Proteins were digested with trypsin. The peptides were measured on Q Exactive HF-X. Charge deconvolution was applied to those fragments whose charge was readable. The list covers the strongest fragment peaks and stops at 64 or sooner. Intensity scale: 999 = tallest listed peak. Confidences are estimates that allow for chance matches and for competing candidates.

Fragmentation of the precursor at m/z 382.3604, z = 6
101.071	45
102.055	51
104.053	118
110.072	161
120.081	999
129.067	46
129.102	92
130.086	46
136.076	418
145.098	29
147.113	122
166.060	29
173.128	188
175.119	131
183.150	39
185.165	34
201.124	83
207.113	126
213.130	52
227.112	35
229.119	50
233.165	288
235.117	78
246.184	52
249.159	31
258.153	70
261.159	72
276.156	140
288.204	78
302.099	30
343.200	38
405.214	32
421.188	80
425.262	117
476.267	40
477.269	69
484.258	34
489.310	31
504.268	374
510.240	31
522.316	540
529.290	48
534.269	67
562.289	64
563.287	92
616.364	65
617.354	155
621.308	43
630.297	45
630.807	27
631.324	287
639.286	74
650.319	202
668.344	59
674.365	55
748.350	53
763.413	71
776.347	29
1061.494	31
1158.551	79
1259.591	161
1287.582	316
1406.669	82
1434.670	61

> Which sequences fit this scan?
SRHEEHERPEFVAYPHLR
Posterior probability: 99%

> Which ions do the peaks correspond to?
imm. F = 120.081, y4 = 522.316, imm. Y = 136.076, b10 = 1287.582, a10 = 1259.591, imm. H = 110.072, y1 = 175.119, y3 = 425.262, b9 = 1158.551, y2 = 288.204, b5 = 639.286, b11 = 1434.670, y5-17 = 668.344, a6 = 748.350, imm. E = 102.055, b2-17 = 227.112, b4 = 510.240, b8 = 1061.494, b6 = 776.347

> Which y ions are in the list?
y1, y2, y3 and y4.

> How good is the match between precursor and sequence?
Calculated m/z: 382.3606; error: -0.5 ppm.

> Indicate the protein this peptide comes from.
Cytochrome c oxidase subunit 6A1, mitochondrial (Cox6a1, P10818), residues 63 to 80.

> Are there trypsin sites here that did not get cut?
1 (after R2).